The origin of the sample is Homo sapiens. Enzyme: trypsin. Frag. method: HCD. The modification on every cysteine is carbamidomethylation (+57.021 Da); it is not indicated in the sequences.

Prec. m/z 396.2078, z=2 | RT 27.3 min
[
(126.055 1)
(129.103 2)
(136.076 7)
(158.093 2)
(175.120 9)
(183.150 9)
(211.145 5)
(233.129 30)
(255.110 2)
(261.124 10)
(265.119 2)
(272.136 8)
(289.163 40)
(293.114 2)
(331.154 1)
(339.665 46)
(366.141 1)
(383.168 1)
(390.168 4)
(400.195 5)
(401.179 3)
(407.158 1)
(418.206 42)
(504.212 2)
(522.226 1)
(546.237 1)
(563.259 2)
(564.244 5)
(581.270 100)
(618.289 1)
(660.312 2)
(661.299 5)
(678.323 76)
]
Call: IPYENR
Probability: 99%
Chemical formula: C35H54N10O11; Error: +4.7 ppm; Share of listed intensity explained: 97%; Protein: Tyrosine-protein kinase ITK/TSK (ITK, Q08881); Residues: 557-562; Taxon: Homo sapiens; Observed mass: 790.401 Da
Fragment assignments:
* 175.12 = y1
* 289.16 = y2
* 418.21 = y3
* 581.27 = y4
* 678.32 = y5
* 339.67 = y5++
* 211.15 = b2
* 158.09 = y1-NH3
* 272.14 = y2-NH3
* 400.20 = y3-H2O
* 401.18 = y3-NH3
* 563.26 = y4-H2O
* 564.24 = y4-NH3
* 660.31 = y5-H2O
* 661.30 = y5-NH3
* 331.15 = y5-NH3++
* 183.15 = a2
* 233.13 = internal-PY-CO
* 261.12 = internal-PY
* 265.12 = internal-YE-CO
* 293.11 = internal-YE
* 390.17 = internal-PYE
* 407.16 = internal-YEN
* 504.21 = internal-PYEN
* 136.08 = immonium Y